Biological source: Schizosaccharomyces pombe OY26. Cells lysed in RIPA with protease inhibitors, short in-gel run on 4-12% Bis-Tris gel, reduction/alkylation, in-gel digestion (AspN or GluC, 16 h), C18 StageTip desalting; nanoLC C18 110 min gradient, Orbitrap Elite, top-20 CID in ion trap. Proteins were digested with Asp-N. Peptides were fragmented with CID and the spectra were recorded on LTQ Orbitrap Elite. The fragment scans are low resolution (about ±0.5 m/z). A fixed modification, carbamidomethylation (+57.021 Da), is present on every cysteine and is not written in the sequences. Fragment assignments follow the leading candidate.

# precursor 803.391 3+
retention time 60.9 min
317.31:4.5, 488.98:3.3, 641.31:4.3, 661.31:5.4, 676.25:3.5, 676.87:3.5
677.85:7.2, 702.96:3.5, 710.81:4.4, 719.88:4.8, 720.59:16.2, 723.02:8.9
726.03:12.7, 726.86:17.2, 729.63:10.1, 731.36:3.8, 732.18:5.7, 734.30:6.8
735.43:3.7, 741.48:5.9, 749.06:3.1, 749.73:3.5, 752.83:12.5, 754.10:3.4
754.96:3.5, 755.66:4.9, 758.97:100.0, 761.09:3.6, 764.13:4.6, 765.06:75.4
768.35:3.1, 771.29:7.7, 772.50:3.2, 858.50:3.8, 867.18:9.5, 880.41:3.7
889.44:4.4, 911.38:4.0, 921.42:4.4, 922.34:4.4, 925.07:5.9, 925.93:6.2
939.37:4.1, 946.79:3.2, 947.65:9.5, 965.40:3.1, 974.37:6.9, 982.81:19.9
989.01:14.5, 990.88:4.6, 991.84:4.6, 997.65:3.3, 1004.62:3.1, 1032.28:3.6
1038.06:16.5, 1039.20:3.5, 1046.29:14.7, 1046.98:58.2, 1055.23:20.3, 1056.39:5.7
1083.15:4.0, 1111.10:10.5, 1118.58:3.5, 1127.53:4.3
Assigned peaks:
765.06,y20+++
1046.98,b18++
982.81,b17++
752.83,y13++
867.18,b15++
317.31,y3
1127.53,y10
641.31,b11++
1083.15,y19++
676.87,b12++
676.25,y6
702.96,y12++
1118.58,b10
1004.62,b9
Proposed sequence: DKPRGFGFVNYANHECAQKAV
Estimated confidence: firm
Not ruled out: n/a
Mods: only the fixed ones
Monoisotopic mass: 2407.1491 Da
Backbone bonds with an ion: 10 of 20
Protein: Polyadenylate-binding protein, cytoplasmic and nuclear (pab1, P31209)
Protein positions: 298-318
Taxon: Schizosaccharomyces pombe
Precursor neutral mass: 2407.151 Da
Residues whose order the peaks leave open: P3-F8, N13-E15, C16-A17, K19-V21